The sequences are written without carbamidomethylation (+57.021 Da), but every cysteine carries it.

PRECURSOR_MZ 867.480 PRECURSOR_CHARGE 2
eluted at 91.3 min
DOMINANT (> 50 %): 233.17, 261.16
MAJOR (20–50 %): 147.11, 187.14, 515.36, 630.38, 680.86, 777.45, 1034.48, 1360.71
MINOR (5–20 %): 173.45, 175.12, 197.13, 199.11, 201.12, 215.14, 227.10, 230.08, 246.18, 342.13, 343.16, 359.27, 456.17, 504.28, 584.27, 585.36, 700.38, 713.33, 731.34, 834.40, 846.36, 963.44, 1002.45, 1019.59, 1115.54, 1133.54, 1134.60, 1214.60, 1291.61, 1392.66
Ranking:
1. IFLPEDNKFN[Deamidated]GVLVK, 99%
Modifications: deamidation on N10
Chemical formula: C82H128N18O23
Monoisotopic mass: 1732.9400 Da
Matched intensity: 64%
Bonds covered: 9 of 14
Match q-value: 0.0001
Taxon: Fusobacterium nucleatum
Order taken from the database: I1-F2, P4-D6, N7-K8, G11-V12
Fragment annotation: 147.11 is y1, 199.11 is int PE-CO, 227.10 is int PE, 230.08 is int DN, 233.17 is a2, 246.18 is y2, 261.16 is b2, 342.13 is int PED, 359.27 is y3, 456.17 is int PEDN, 515.36 is y5, 584.27 is int PEDNK, 630.38 is y6, 680.86 is y12++, 731.34 is int PEDNKF, 777.45 is y7, 1019.59 is y9, 1360.71 is y12

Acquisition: The sample analysed here came from Fusobacterium nucleatum subsp. nucleatum ATCC 23726. Recorded for this sample: strain: ATCC 23726; material: cells; genome: NZ_CP028109.1. Digest: trypsin. Acquisition details: instrument Orbitrap Fusion, fragmentation HCD.